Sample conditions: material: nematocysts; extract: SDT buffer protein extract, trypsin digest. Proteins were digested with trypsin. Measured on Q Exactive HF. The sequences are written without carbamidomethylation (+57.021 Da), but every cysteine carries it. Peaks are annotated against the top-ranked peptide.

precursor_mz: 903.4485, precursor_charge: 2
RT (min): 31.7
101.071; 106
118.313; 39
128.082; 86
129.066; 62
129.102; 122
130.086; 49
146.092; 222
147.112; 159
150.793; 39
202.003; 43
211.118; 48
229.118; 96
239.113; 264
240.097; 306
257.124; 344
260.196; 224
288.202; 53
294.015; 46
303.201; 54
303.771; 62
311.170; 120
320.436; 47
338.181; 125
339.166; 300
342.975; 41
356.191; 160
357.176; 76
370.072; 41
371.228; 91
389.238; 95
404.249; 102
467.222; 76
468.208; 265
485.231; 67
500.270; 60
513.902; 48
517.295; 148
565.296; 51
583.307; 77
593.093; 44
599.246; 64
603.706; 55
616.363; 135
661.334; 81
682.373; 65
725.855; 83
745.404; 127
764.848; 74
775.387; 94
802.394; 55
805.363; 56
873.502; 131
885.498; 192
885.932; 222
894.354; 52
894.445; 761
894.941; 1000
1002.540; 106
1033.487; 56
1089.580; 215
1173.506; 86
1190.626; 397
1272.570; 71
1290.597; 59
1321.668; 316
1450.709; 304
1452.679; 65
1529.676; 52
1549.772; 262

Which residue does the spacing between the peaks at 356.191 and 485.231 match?
Measured gap 129.040 versus residue mass 129.043: a match to glutamate (E).

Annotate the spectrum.
y(1) at 147.112 | y(2) at 260.196 | y(3) at 389.238 | y(4) at 517.295 | y(5) at 616.363 | y(6) at 745.404 | y(7) at 873.502 | y(8) at 1002.540 | y(9) at 1089.580 | y(10) at 1190.626 | y(11) at 1321.668 | y(11)^2 at 661.334 | y(12) at 1450.709 | y(12)^2 at 725.855 | y(13) at 1549.772 | y(13)^2 at 775.387 | b(2) at 257.124 | b(3) at 356.191 | b(4) at 485.231 | y(1)-H2O at 129.102 | y(1)-NH3 at 130.086 | y(3)-H2O at 371.228 | y(4)-NH3 at 500.270 | b(2)-H2O at 239.113 | b(2)-NH3 at 240.097 | b(3)-H2O at 338.181 | b(3)-NH3 at 339.166 | b(4)-H2O at 467.222 | b(4)-NH3 at 468.208 | b(5)-NH3 at 599.246 | b(10)-NH3 at 1173.506 | b(11)-NH3 at 1272.570 | b(13)-NH3 at 1529.676 | b(13)-H2O^2 at 764.848 | a(1) at 101.071 | p-H2O^2 at 894.445 | p-NH3^2 at 894.941 | internal VE at 229.118 | internal QVE at 357.176

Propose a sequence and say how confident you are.
QQVEMTSEKEVQELK (near certain, 99%)

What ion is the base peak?
Identity of m/z 894.941: p-NH3^2 - the whole peptide after loss of ammonia.

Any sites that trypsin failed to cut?
1 found, after K9.